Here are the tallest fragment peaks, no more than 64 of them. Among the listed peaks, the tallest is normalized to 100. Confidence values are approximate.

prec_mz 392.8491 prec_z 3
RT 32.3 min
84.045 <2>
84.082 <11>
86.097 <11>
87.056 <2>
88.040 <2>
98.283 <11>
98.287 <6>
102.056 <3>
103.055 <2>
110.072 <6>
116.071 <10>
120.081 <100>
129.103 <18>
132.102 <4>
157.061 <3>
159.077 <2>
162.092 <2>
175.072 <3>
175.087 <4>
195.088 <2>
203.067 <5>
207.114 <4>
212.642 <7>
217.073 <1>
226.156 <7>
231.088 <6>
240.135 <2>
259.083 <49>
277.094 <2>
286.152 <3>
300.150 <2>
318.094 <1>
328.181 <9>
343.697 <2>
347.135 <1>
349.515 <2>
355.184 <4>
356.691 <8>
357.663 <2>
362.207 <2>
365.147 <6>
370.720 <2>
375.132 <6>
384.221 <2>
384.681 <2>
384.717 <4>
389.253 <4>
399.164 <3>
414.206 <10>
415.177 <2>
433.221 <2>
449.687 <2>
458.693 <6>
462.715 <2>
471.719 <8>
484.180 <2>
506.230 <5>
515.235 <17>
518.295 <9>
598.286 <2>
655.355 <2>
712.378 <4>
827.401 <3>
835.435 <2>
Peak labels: 84.05 imm(E-H2O); 86.10 imm(L/I); 88.04 imm(D); 102.06 imm(E); 110.07 imm(H); 120.08 imm(F); 132.10 y(1)+; 175.07 int(SD-CO); 195.09 int(GH); 203.07 int(SD); 207.11 a(2)+; 286.15 int(ER); 318.09 int(SDD); 328.18 y(5)++; 356.69 y(6)++; 389.25 y(3)+; 414.21 y(7)++; 462.72 y(8)-H2O++; 471.72 y(8)++; 506.23 y(9)-H2O++; 515.24 y(9)++; 518.30 y(4)+; 655.36 y(5)+; 712.38 y(6)+; 827.40 y(7)+
Likeliest peptide: FSDDGHERTL, probability 99%
Calculated mass: 1175.5207 Da
Intensity explained: 53%
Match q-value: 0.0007
Measured neutral mass: 1175.525 Da
Order taken from the database: R8-T9

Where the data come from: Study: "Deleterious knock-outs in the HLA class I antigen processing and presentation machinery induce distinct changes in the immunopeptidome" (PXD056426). Species: Homo sapiens. The sample: strain: HAP1; material: cultured cells; extract: HLA class I immunopeptides (W6/32 immunoprecipitation). Take into account that no protease digestion was applied to these peptides. Spectra were recorded on Q Exactive HF using HCD fragmentation.